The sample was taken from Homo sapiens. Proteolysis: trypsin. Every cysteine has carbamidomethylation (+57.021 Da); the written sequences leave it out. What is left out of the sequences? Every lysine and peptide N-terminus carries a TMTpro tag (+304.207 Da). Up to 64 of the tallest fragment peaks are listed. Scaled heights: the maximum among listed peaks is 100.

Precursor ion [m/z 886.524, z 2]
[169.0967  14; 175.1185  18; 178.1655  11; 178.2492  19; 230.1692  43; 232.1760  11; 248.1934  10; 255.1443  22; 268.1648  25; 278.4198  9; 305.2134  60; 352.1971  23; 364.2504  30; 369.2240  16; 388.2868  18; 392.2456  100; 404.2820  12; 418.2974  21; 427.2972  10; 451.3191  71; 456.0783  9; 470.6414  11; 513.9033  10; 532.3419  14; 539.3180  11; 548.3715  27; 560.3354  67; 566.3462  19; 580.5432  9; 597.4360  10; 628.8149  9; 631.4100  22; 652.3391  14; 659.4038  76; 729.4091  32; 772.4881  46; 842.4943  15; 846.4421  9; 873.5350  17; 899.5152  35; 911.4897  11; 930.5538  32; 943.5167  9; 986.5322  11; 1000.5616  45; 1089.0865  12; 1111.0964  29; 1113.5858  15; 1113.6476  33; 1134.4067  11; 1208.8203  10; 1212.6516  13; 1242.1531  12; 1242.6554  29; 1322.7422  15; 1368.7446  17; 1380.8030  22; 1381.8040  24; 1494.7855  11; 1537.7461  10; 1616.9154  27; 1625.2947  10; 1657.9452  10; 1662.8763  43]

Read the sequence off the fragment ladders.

In neutral form, the 2+ precursor at m/z 886.524 has a mass of 1771.033 Da.

Reading the y ions from the C-terminus, with water plus a proton (19.018) as the start:
y1 451.3191: +432.3013 = K(+304.21)
y2 566.3462: +115.0271 = D
y3 729.4091: +163.0629 = Y
y4 842.4943: +113.0852 = L/I
y5 899.5152: +57.0209 = G
y6 1000.5616: +101.0464 = T
y7 1113.6476: +113.0860 = L/I
y? 1380.8030: +267.1554 = an unresolved gap
The last y ion falls 391.24 short of MH+, which corresponds to S with the terminal +304.21

b-ion ladder, read starting at the N-terminus, from a single proton (1.007):
b1 392.2456: +391.2383 = S with the terminal +304.21
b3 560.3354: +168.0898 = a gap that fits A + P (order open)
b4 659.4038: +99.0684 = V
b5 772.4881: +113.0843 = L/I
b6 873.5350: +101.0469 = T
b7 930.5538: +57.0188 = G

That gives S[168.0898]VLTGLYDK; these steps do not settle the rest. Mass does not tell L from I, so L stands for either.

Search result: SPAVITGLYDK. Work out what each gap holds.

168.0898 Da is PA, whose residues add up to 168.090.
Peptide mass: 1771.038 Da (calculated).

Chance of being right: 0.99
Peak labels: 169.0967 -> PA internal | 268.1648 -> PAV internal | 305.2134 -> intact tag | 364.2504 -> a1 | 392.2456 -> b1 | 451.3191 -> y1 | 532.3419 -> a3 | 539.3180 -> PAVITG internal | 560.3354 -> b3 | 566.3462 -> y2 | 631.4100 -> a4 | 659.4038 -> b4 | 729.4091 -> y3 | 772.4881 -> b5 | 842.4943 -> y4 | 873.5350 -> b6 | 899.5152 -> y5 | 930.5538 -> b7 | 1000.5616 -> y6 | 1113.6476 -> y7 | 1380.8030 -> y10 | 1381.8040 -> y10 isotope